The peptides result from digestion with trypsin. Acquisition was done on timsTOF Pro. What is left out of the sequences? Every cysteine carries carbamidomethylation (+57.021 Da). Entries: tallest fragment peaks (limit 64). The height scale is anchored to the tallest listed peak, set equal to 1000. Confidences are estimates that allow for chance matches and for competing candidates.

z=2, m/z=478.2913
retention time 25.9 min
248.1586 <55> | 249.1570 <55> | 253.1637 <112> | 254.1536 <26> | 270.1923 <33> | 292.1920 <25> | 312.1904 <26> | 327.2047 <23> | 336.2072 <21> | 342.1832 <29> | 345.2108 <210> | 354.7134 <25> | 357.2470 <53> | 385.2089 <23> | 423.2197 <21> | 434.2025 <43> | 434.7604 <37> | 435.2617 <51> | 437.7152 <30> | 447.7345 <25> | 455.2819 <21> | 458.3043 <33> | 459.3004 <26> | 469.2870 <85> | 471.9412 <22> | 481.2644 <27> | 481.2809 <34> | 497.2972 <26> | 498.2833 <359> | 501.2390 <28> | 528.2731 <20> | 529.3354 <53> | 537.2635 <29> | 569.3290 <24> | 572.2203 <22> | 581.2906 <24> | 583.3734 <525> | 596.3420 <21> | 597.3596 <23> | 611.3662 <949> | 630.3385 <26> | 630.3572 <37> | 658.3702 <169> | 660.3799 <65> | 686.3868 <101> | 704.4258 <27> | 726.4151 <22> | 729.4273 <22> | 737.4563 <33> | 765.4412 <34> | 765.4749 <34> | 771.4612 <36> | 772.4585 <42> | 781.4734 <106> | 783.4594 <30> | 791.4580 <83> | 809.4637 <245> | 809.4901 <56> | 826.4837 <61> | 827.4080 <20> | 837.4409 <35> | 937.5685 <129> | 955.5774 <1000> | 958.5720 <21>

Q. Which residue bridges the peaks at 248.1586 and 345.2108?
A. With a residue mass of 97.0528, proline (P) matches the gap of 97.0522.

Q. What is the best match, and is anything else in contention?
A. LRPMLPTK, probability 95%

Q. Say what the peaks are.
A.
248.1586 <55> y2 | 249.1570 <55> unassigned | 253.1637 <112> b2-NH3 | 254.1536 <26> unassigned | 270.1923 <33> b2 | 292.1920 <25> unassigned | 312.1904 <26> LPT internal | 327.2047 <23> y3-H2O | 336.2072 <21> unassigned | 342.1832 <29> PML internal | 345.2108 <210> y3 | 354.7134 <25> b6²⁺ | 357.2470 <53> unassigned | 385.2089 <23> unassigned | 423.2197 <21> unassigned | 434.2025 <43> unassigned | 434.7604 <37> unassigned | 435.2617 <51> unassigned | 437.7152 <30> unassigned | 447.7345 <25> unassigned | 455.2819 <21> unassigned | 458.3043 <33> unassigned | 459.3004 <26> unassigned | 469.2870 <85> precursor-H2O²⁺ | 471.9412 <22> unassigned | 481.2644 <27> unassigned | 481.2809 <34> unassigned | 497.2972 <26> unassigned | 498.2833 <359> b4 | 501.2390 <28> unassigned | 528.2731 <20> unassigned | 529.3354 <53> unassigned | 537.2635 <29> unassigned | 569.3290 <24> unassigned | 572.2203 <22> unassigned | 581.2906 <24> unassigned | 583.3734 <525> a5 | 596.3420 <21> unassigned | 597.3596 <23> unassigned | 611.3662 <949> b5 | 630.3385 <26> unassigned | 630.3572 <37> unassigned | 658.3702 <169> unassigned | 660.3799 <65> unassigned | 686.3868 <101> y6 | 704.4258 <27> unassigned | 726.4151 <22> unassigned | 729.4273 <22> unassigned | 737.4563 <33> unassigned | 765.4412 <34> unassigned | 765.4749 <34> unassigned | 771.4612 <36> unassigned | 772.4585 <42> unassigned | 781.4734 <106> a7 | 783.4594 <30> unassigned | 791.4580 <83> b7-H2O | 809.4637 <245> b7 | 809.4901 <56> unassigned | 826.4837 <61> unassigned | 827.4080 <20> unassigned | 837.4409 <35> unassigned | 937.5685 <129> unassigned | 955.5774 <1000> unassigned | 958.5720 <21> unassigned

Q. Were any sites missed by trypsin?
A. There are none.

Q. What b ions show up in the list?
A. b2, b4, b5, b6 and b7.

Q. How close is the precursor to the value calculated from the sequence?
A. The m/z calculates to 478.2915, so the error is -0.4 ppm.

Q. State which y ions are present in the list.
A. y2, y3 and y6.